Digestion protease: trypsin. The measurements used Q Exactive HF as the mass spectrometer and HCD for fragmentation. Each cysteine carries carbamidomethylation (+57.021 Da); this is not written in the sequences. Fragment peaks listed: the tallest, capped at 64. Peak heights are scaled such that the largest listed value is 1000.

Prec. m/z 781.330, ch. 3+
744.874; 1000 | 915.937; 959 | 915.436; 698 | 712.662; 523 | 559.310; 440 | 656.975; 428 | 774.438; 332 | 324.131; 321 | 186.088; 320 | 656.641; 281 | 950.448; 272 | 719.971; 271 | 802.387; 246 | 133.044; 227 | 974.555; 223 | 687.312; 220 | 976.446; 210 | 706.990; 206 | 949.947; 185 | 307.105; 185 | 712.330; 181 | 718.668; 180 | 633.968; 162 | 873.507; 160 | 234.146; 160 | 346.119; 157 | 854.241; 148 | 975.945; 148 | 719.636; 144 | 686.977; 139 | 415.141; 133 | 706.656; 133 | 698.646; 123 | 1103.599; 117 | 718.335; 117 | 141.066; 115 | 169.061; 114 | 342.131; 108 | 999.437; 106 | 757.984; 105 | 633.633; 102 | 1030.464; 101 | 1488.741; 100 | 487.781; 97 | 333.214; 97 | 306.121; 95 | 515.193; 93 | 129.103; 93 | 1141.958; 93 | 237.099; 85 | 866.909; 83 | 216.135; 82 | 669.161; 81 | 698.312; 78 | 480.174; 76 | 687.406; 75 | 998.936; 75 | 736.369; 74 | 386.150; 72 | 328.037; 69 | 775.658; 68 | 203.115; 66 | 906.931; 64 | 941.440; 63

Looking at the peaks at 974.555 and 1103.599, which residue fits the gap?
The spacing comes out at 129.044. That corresponds to glutamate (E), residue mass 129.043.

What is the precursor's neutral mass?
That works out to 2340.968 Da: (m/z − 1.00728) × 3.

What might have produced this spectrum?
ANCS[+79.9663]PEDPCQETVSKPEVSK
Match probability: 99%

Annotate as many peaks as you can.
129.103	y1-H2O
133.044	imm C(cam)
169.061	b2-NH3
186.088	b2
216.135	y2-H2O
234.146	y2
328.037	internal-CS[+79.9663]
333.214	y3
342.131	internal-PED
346.119	b3
386.150	internal-PCQ
415.141	b4-H3PO4
487.781	y9^2
515.193	internal-PCQE
559.310	y5
687.406	y6
719.636	y18^3
719.971	y18^3 M+1
744.874	y13^2
774.438	y7
775.658	parent-NH3^3
802.387	y14^2
854.241	b7
866.909	y15^2
873.507	y8
906.931	y16-NH3^2
915.436	y16^2
915.937	y16^2 M+1
949.947	y17-H3PO4^2
950.448	y17-H3PO4^2 M+1
974.555	y9
998.936	y17^2
999.437	y17^2 M+1
1103.599	y10
1488.741	y13